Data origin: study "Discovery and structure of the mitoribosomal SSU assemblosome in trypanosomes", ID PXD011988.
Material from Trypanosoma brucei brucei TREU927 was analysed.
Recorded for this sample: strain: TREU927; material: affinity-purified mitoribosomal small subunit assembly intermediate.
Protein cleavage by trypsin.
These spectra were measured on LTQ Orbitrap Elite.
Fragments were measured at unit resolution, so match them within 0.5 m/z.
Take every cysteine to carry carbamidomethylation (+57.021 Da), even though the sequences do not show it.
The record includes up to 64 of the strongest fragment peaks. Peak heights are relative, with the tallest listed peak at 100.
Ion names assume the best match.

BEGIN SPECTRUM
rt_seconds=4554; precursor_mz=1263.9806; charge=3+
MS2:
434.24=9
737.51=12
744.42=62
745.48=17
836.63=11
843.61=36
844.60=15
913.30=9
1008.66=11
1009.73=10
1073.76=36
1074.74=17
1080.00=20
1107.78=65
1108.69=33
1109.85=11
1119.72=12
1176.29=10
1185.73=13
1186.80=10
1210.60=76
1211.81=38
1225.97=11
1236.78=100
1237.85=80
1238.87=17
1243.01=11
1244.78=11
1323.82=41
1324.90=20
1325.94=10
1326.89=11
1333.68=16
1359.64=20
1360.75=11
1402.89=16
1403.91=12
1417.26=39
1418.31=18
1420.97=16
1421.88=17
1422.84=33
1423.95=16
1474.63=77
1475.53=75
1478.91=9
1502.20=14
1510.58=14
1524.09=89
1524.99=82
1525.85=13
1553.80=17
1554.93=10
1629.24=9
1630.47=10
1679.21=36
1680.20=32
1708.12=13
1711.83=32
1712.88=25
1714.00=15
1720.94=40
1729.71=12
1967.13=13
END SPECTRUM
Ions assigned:
y3 +TWK: 434.24
y6 +PNV: 744.42
y7 +V: 843.61
y9 +DD: 1073.76
y10 +H: 1210.60
y11 +L: 1323.82
y12 +V: 1422.84
y13 +M: 1553.80
y15 +GT: 1711.83
y16 2+ +I: 913.30
y21 2+: 1185.73
b6: 737.51
b7 +V: 836.63
b9 +TA: 1008.66
b10 +V: 1107.78
b11 +E: 1236.78
b13 +PS: 1420.97
b25 2+: 1359.64
b27 2+ +DD: 1474.63
b28 2+ +V: 1524.09
b30 2+ +PN: 1629.24
b31 2+ +V: 1679.21
b32 2+ +T: 1729.71
b13-H2O: 1402.89
y6 13C: 745.48
y7 13C: 844.60
y9 13C: 1074.74
b11 13C: 1237.85
y11 13C: 1324.90
b13-H2O 13C: 1403.91
b13 13C: 1421.88
y12 13C: 1423.95
y13 13C: 1554.93
y15 13C: 1712.88
Peptide matches:
1) LRPLQEVTAVEPSPGMMEIGTMVLHDDVPNVTWK: probable
Calculated mass: 3788.8940 Da
Precursor error: +6.9 ppm
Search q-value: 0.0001
Source protein: Methyltransferase (Tb11.02.2710, Q385R2)
Residues: 473-506
Taxon: Trypanosoma brucei
Precursor neutral mass: 3788.920 Da